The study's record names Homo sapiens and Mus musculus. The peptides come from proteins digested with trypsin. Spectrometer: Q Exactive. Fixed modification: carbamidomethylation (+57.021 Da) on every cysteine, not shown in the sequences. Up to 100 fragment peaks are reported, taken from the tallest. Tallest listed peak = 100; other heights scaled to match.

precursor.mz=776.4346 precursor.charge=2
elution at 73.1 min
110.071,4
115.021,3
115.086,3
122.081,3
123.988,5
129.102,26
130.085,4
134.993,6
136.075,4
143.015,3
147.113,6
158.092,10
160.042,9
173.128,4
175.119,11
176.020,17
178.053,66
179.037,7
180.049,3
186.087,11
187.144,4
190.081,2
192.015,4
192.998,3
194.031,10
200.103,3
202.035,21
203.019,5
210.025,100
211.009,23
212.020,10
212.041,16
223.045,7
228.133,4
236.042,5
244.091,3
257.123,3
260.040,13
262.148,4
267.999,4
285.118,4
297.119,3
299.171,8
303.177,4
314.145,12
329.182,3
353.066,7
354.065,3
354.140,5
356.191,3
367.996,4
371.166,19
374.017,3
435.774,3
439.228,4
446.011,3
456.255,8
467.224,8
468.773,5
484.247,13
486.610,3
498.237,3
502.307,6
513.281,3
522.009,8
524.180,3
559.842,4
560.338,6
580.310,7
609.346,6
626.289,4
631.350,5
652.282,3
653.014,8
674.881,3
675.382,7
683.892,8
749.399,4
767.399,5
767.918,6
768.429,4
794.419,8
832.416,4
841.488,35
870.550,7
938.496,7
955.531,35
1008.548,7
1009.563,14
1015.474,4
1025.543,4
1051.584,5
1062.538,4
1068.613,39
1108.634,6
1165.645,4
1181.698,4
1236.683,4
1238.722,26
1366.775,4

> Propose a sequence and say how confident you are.
NAQGIINPIEAKQR [0.99]

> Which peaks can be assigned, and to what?
a2+ 158.09; y1+ 175.12; b2+ 186.09; int(AQG) 257.12; b3-NH3+ 297.12; int(QGI) 299.17; y2+ 303.18; b3+ 314.15; int(EAK) 329.18; b4-NH3+ 354.14; b4+ 371.17; a5+ 456.26; b5-NH3+ 467.22; b5+ 484.25; y4+ 502.31; b6-NH3+ 580.31; y5+ 631.35; y12-H2O++ 674.88; y12-NH3++ 675.38; y12++ 683.89; prec-NH3++ 767.92; y7+ 841.49; y8-NH3+ 938.50; y8+ 955.53; y9-NH3+ 1051.58; y9+ 1068.61; y10+ 1181.70; y11+ 1238.72; y12+ 1366.78

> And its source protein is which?
Tuftelin-interacting protein 11 (TFIP11, Q9UBB9, Homo sapiens), residues 171 to 184; it is shared, with other genes numbering 1.

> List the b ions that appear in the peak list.
b2, b3, b4 and b5.

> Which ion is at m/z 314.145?
mz=314.145; ion=b3+; description=the first 3 residues (NAQ), charge 1+

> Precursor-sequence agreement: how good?
The m/z should be 776.4337 in theory, so the error is +1.1 ppm.